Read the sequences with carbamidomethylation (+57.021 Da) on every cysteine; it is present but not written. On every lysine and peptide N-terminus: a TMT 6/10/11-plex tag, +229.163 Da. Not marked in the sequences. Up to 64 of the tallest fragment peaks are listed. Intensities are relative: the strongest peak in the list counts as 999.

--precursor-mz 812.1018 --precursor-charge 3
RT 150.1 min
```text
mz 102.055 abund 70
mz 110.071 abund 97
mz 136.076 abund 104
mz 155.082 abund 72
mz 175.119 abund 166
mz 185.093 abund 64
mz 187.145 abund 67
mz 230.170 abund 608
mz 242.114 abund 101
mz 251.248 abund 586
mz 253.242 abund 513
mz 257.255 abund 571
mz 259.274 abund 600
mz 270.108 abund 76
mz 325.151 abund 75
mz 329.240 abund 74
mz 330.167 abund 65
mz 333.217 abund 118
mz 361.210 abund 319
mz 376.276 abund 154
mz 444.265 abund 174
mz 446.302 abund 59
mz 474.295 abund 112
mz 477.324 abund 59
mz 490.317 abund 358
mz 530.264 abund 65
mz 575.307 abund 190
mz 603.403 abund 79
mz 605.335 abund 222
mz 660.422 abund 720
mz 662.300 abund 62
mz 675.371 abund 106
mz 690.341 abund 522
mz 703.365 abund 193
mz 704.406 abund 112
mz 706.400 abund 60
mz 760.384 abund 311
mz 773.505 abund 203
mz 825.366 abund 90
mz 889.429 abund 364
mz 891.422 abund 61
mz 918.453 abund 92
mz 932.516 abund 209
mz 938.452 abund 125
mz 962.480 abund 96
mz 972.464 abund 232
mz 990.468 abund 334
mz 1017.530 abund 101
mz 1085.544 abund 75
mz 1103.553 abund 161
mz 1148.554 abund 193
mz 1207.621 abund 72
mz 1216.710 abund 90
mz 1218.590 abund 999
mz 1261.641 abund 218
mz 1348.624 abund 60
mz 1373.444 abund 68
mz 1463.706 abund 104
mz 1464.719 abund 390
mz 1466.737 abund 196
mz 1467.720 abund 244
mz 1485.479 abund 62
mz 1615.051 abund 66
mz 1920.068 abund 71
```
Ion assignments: imm E at 102.055 | intact tag at 230.170 | internal PGS at 242.114 | internal DPG at 270.108 | b1 at 329.240 | internal TID at 330.167 | y1 at 376.276 | b2 at 444.265 | y2 at 490.317 | b3 at 575.307 | y3 at 603.403 | y4 at 660.422 | a4 at 675.371 | b4 at 703.365 | b5 at 760.384 | y5 at 773.505 | b6 at 889.429 | a7 at 962.480 | b7-H2O at 972.464 | b7 at 990.468 | b8-H2O at 1085.544 | b8 at 1103.553 | y10 at 1216.710 | b9 at 1218.590
Possible peptides:
#1 VDMQGETIDPGSTTLGINK (confidence 0.99)
Elemental formula: C98[13C]8H178N24[15N]2O36S; Theoretical neutral mass: 2433.2827 Da; Precursor error: +0.4 ppm; Share of listed intensity explained: 45%; Cleavages seen: 14 of 18; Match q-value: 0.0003; Species: Mytilus galloprovincialis

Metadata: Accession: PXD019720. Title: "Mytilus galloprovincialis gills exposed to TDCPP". The material is from Mytilus galloprovincialis. Experimental condition: run type: fraction series; material: gills; mixed conditions: control, solvent control (acetone) and TDCPP 10 µg/L at 7 and 28 days; extract: high pH reversed-phase peptide fraction; fraction: fraction 4. Proteolytic enzyme: trypsin. Acquisition instrument: LTQ Orbitrap Elite.